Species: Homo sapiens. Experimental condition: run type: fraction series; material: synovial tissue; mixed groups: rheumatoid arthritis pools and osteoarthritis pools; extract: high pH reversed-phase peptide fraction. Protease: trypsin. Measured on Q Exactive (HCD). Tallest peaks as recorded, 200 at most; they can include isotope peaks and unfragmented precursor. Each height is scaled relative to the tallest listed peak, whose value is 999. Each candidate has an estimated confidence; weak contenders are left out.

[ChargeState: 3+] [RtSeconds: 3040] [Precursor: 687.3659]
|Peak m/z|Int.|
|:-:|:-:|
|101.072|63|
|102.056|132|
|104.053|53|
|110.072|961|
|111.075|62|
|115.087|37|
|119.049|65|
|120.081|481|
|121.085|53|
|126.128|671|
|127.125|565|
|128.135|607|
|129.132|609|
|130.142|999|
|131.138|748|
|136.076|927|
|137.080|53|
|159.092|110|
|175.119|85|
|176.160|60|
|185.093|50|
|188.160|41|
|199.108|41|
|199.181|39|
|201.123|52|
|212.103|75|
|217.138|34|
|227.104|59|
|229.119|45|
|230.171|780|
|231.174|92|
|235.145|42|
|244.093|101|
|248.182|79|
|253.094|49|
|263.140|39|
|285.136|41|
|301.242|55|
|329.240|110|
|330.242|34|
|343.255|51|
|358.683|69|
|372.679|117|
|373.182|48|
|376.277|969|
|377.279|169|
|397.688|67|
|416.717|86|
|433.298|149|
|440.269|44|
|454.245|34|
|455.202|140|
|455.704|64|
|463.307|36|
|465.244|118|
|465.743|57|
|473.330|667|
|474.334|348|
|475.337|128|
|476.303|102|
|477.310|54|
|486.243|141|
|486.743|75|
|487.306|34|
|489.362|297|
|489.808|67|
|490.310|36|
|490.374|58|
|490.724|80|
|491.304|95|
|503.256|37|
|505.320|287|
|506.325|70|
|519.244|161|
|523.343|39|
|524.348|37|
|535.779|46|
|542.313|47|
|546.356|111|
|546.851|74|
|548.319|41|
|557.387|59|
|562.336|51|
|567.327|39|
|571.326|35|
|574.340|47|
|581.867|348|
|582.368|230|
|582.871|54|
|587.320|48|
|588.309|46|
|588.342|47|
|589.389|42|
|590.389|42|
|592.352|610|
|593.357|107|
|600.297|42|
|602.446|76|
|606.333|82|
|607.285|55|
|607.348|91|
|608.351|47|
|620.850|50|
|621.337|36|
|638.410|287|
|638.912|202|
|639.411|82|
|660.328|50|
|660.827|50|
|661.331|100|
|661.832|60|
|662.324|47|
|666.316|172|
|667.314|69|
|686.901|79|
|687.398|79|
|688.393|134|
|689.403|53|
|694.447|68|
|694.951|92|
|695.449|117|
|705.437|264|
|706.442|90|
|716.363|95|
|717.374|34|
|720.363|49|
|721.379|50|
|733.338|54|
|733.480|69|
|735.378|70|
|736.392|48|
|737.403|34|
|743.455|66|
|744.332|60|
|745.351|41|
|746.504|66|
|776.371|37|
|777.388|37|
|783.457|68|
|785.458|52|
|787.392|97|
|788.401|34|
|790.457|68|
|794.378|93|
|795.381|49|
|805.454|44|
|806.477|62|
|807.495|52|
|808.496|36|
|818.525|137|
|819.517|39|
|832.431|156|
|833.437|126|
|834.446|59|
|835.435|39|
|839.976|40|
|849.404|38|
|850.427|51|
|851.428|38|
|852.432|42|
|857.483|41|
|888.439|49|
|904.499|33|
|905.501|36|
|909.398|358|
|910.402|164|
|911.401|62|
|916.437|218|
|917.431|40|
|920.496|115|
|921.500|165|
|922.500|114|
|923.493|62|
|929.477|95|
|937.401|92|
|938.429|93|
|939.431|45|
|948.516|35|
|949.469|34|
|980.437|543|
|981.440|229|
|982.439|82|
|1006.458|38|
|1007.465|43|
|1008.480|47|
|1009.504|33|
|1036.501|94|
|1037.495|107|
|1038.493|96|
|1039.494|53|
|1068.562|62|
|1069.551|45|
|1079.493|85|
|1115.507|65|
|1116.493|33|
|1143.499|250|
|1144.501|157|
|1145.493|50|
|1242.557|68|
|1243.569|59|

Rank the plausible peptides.
#1 [+229.1629]-C[+57.0215]EFQDAYVLLSEK[+229.1629], probability 99%

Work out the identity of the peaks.
376.277 y1
505.320 y2
592.352 y3
705.437 y4
818.525 y5
519.244 b2
666.316 b3
794.378 b4
909.398 b5
980.437 b6
1143.499 b7
487.306 y2-H2O
574.340 y3-H2O
1115.507 a7
101.072 Q immonium
102.056 E immonium
120.081 F immonium
136.076 Y immonium
230.171 tag ion
126.128 reporter
127.125 reporter
128.135 reporter
129.132 reporter
130.142 reporter
131.138 reporter
121.085 F immonium M+1
137.080 Y immonium M+1
231.174 tag ion M+1
377.279 y1 M+1
506.325 y2 M+1
593.357 y3 M+1
667.314 b3 M+1
706.442 y4 M+1
795.381 b4 M+1
910.402 b5 M+1
911.401 b5 M+2
981.440 b6 M+1
982.439 b6 M+2
1144.501 b7 M+1

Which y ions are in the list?
y1, y2, y3, y4 and y5.

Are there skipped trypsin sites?
Missed cleavages: none.

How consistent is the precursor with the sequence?
The expected m/z is 687.3640, making the error +2.8 ppm.

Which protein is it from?
60 kDa heat shock protein, mitochondrial (HSPD1, P10809), residues 237 to 249.